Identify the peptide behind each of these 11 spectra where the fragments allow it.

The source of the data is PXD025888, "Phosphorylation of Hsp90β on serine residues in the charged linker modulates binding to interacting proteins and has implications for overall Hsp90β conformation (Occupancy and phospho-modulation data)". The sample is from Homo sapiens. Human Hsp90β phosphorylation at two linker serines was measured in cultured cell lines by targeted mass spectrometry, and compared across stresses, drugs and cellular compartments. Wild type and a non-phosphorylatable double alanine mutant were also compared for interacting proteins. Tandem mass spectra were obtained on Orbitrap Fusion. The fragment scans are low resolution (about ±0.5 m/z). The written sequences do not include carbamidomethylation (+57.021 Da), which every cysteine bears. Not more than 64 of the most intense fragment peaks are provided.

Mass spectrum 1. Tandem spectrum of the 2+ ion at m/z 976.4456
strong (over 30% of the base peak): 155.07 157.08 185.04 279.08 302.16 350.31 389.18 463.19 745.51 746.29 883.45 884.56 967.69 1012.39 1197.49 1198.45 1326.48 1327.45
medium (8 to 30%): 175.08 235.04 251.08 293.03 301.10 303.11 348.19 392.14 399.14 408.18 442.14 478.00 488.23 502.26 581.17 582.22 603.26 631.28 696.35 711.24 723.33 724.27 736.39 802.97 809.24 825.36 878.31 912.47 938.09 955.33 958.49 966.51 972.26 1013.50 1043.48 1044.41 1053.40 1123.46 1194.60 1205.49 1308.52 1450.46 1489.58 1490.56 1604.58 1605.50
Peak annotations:
155.07: y1 +K(+8)
302.16: y2 +F
389.18: y3 +S
502.26: y4 +L
631.28: y5 +E
746.29: y6 +D
883.45: y7 +H
1012.39: y8 +E
1197.49: y10 +GQ
1326.48: y11 +E
1489.58: y12 +Y
745.51: y12++
1604.58: y13 +D
802.97: y13++
884.56: y14++ +Y
185.04: b2 +AL
348.19: b3 +Y
463.19: b4 +D
1450.46: b12
1123.46: y9-NH3
1308.52: y11-H2O
736.39: y12-H2O++
157.08: a2
967.69: prec-H2O++
1013.50: y8 isotope
1198.45: y10 isotope
1327.45: y11 isotope
1490.56: y12 isotope
1605.50: y13 isotope
Sequence: ALYDYEGQEHDELSFK(+8) (confidence 99%)
Backbone bonds with an ion: 13 of 15

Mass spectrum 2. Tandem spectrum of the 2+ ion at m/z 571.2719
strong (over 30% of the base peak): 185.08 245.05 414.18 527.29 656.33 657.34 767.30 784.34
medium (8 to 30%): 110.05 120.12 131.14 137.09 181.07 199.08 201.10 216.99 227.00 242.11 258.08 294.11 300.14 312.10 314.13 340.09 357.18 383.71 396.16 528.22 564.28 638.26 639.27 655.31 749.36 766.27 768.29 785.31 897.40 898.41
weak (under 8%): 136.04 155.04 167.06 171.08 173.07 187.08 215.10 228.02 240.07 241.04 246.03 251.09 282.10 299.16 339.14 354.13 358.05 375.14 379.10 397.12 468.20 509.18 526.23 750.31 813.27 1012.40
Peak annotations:
185.08: y1 +R(+10)
300.14: y2 +D
414.18: y3 +N
527.29: y4 +L
656.33: y5 +E
784.34: y6 +Q
897.40: y7 +L
1012.40: y8 +D
245.05: b2 +ED
167.06: y1-H2O
282.10: y2-H2O
396.16: y3-H2O
509.18: y4-H2O
638.26: y5-H2O
767.30: y6-NH3
383.71: y6-H2O++
227.00: b2-H2O
340.09: b3-H2O
468.20: b4-H2O
216.99: a2
528.22: y4 isotope
657.34: y5 isotope
768.29: y6-NH3 isotope
785.31: y6 isotope
898.41: y7 isotope
Sequence: EDLQELNDR(+10) (confidence 99%)
Backbone bonds with an ion: 8 of 8

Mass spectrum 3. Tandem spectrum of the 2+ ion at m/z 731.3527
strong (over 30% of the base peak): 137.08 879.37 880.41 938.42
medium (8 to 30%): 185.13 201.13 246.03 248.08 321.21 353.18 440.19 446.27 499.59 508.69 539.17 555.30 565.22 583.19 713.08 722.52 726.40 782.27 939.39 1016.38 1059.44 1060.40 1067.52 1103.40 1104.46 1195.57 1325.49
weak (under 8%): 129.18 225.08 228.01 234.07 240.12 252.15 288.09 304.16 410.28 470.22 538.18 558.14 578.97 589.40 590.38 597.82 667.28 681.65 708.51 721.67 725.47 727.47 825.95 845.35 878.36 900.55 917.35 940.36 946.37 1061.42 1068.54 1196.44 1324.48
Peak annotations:
185.13: y1 +R(+10)
353.18: y3 +PA
539.17: y5 +GE
782.27: y8 +GGE
879.37: y9 +P
440.19: y9++
1016.38: y10 +H
508.69: y10++
1103.40: y11 +S
246.03: b3 +SAS
446.27: b5 +LS
583.19: b6 +H
228.01: b3-H2O
565.22: b6-H2O
555.30: a6 or b12++
722.52: prec-H2O++
880.41: y9 isotope
1104.46: y11 isotope
Sequence: SASLSHPGGEGEPAR(+10) (confidence 99%)
Backbone bonds with an ion: 8 of 14

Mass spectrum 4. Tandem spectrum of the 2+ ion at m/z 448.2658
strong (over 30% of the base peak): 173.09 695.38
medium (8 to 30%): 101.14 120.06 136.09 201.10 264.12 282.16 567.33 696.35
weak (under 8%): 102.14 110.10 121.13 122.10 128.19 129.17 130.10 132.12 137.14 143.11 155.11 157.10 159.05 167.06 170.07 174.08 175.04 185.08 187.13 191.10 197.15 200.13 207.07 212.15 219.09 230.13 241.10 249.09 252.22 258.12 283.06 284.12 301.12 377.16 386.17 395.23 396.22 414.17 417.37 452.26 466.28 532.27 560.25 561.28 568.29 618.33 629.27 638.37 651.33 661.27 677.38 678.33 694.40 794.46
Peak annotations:
185.08: y1 +R(+10)
282.16: y2 +P
395.23: y3 +L
466.28: y4 +A
567.33: y5 +T
638.37: y6 +A
695.38: y7 +G
201.10: b2 +TV
258.12: b3 +G
167.06: y1-H2O
264.12: y2-H2O
677.38: y7-H2O
173.09: a2
230.13: a3
301.12: a4
568.29: y5 isotope
696.35: y7 isotope
Sequence: TVGATALPR(+10) (confidence 99%)
Backbone bonds with an ion: 7 of 8

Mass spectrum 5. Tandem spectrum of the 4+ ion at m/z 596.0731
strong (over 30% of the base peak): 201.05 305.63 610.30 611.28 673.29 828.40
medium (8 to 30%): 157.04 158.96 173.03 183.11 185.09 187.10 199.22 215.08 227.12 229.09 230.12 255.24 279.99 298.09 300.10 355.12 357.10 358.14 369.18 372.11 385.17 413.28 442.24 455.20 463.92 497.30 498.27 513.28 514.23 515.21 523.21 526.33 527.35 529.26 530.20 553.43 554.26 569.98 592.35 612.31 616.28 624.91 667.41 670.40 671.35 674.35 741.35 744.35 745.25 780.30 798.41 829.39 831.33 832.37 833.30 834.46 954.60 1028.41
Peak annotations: no ion series assigned
Sequence: no reliable match

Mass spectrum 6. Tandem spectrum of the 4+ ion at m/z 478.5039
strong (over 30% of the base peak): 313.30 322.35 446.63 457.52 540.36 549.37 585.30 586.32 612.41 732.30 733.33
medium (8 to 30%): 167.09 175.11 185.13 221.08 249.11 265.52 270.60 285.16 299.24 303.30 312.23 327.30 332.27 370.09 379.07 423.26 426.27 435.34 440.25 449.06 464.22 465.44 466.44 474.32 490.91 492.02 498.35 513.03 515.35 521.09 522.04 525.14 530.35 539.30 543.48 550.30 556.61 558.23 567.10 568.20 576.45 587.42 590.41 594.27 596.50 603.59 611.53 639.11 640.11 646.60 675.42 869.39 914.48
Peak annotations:
185.13: y1 +R(+10)
299.24: y2 +N
370.09: y3 +A
498.35: y4 +Q
585.30: y5 +S
732.30: y6 +F
869.39: y7 +H
303.30: b2 +R(+10)K(+8)
558.23: b5 +PGT
914.48: b8 +LQD
522.04: b9++ +Q
590.41: b10++ +H
167.09: y1-H2O
440.25: b4-NH3
540.36: b5-H2O
457.52: b8++ or b4
474.32: prec-H2O++++
586.32: y5 isotope
733.33: y6 isotope
Sequence: R(+10)K(+8)PGTLQDQHFSQANR(+10) (confidence 99%)
Backbone bonds with an ion: 10 of 15

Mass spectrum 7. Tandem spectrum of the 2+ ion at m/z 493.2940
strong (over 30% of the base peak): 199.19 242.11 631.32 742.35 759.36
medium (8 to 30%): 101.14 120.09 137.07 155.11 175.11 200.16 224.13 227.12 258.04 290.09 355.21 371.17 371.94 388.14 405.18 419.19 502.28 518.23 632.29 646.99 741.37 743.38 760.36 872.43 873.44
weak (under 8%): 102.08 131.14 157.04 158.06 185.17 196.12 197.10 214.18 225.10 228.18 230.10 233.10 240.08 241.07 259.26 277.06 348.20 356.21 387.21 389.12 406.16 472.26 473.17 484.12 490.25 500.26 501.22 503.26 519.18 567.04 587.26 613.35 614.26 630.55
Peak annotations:
155.11: y1 +K(+8)
242.11: y2 +S
502.28: y4 +FL
631.32: y5 +E
759.36: y6 +Q
872.43: y7 +I
227.12: b2 +II
137.07: y1-H2O
224.13: y2-H2O
741.37: y6-H2O
742.35: y6-NH3
371.17: y6-H2O++
199.19: a2
355.21: b3 or y3
120.09: F immonium
503.26: y4 isotope
632.29: y5 isotope
743.38: y6-NH3 isotope
760.36: y6 isotope
873.44: y7 isotope
Sequence: IIQEFLSK(+8) (confidence 99%)
Backbone bonds with an ion: 6 of 7

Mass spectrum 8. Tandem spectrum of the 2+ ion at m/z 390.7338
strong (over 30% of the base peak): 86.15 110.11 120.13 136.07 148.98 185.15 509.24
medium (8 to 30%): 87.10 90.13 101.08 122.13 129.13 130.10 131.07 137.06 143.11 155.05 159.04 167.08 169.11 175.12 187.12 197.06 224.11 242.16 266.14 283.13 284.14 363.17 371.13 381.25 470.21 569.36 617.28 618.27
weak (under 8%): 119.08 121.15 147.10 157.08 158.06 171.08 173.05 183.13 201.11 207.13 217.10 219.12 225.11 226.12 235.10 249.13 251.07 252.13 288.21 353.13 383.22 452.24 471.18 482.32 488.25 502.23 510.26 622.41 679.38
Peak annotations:
185.15: y1 +R(+10)
381.25: y3 +PV
452.24: y4 +A
509.24: y5 +G
622.41: y6 +L
679.38: y7 +G
159.04: b2 +TG
167.08: y1-H2O
266.14: y2-H2O
363.17: y3-H2O
86.15: L/I immonium
510.26: y5 isotope
Sequence: TGLGAPVR(+10) (confidence 99%)
Backbone bonds with an ion: 6 of 7

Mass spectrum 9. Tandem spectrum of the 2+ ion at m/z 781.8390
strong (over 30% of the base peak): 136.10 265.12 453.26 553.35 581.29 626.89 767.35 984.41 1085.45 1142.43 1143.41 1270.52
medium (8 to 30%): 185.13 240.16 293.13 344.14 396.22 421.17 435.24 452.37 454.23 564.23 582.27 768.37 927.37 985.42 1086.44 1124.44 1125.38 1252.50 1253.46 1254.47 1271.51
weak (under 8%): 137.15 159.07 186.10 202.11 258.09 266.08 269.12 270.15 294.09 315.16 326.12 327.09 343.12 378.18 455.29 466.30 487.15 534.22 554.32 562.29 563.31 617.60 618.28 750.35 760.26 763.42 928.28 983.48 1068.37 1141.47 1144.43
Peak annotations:
185.13: y1 +R(+10)
396.22: y3 +PN
453.26: y4 +G
581.29: y5 +Q
767.35: y6 +W
927.37: y7 +C
984.41: y8 +G
1085.45: y9 +T
1142.43: y10 +G
1270.52: y11 +Q
293.13: b2 +YE
421.17: b3 +Q
378.18: y3-H2O
435.24: y4-H2O
563.31: y5-H2O
564.23: y5-NH3
750.35: y6-NH3
1068.37: y9-NH3
534.22: y9-H2O++
1124.44: y10-H2O
1252.50: y11-H2O
1253.46: y11-NH3
626.89: y11-H2O++
562.29: b5-NH3
618.28: b6-H2O
265.12: a2
159.07: W immonium
454.23: y4 isotope
582.27: y5 isotope
768.37: y6 isotope
928.28: y7 isotope
985.42: y8 isotope
1086.44: y9 isotope
1125.38: y10-H2O isotope
1143.41: y10 isotope
1254.47: y11-NH3 isotope
1271.51: y11 isotope
Sequence: YEQGTGCWQGPNR(+10) (confidence 99%)
Backbone bonds with an ion: 10 of 12

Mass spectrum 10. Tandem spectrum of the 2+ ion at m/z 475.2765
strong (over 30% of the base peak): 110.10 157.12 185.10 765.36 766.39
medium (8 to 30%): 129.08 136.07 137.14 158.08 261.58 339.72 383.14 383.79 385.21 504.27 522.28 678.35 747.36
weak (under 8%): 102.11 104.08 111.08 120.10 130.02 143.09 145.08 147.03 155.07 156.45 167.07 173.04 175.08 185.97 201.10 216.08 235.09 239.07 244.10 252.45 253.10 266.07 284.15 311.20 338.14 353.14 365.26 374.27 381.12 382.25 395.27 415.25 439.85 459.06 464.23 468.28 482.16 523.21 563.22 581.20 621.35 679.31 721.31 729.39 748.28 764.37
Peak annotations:
284.15: y2 +VR(+10)
385.21: y3 +T
522.28: y4 +H
261.58: y4++
621.35: y5 +V
678.35: y6 +G
339.72: y6++
765.36: y7 +S
504.27: y4-H2O
157.12: a2
244.10: a3
185.10: y1 or b2
383.14: y7++ or b8++
747.36: b8-H2O or y7-H2O
110.10: H immonium
523.21: y4 isotope
679.31: y6 isotope
766.39: y7 isotope
Sequence: AISGVHTVR(+10) (confidence 99%)
Backbone bonds with an ion: 6 of 8

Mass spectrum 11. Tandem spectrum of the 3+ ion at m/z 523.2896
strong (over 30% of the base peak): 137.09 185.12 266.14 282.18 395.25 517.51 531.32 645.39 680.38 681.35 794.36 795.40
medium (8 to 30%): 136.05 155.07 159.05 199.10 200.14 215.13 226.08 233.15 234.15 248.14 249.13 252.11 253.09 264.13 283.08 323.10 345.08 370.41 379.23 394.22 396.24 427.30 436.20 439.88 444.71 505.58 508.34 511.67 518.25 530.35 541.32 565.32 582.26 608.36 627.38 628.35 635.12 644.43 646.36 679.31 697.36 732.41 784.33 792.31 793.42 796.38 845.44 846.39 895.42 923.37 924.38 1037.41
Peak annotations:
185.12: y1 +R(+10)
282.18: y2 +P
395.25: y3 +L
531.32: y4 +K(+8)
645.39: y5 +N
444.71: y7++ +NE
266.14: b2 +VR(+10)
379.23: b3 +I
508.34: b4 +E
565.32: b5 +G
680.38: b6 +D
794.36: b7 +N
923.37: b8 +E
1037.41: b9 +N
264.13: y2-H2O
627.38: y5-H2O
628.35: y5-NH3
248.14: b2-H2O
249.13: b2-NH3
517.51: prec-H2O+++
396.24: y3 isotope
646.36: y5 isotope
681.35: b6 isotope
795.40: b7 isotope
924.38: b8 isotope
Sequence: VR(+10)IEGDNENK(+8)LPR(+10) (confidence 99%)
Backbone bonds with an ion: 11 of 12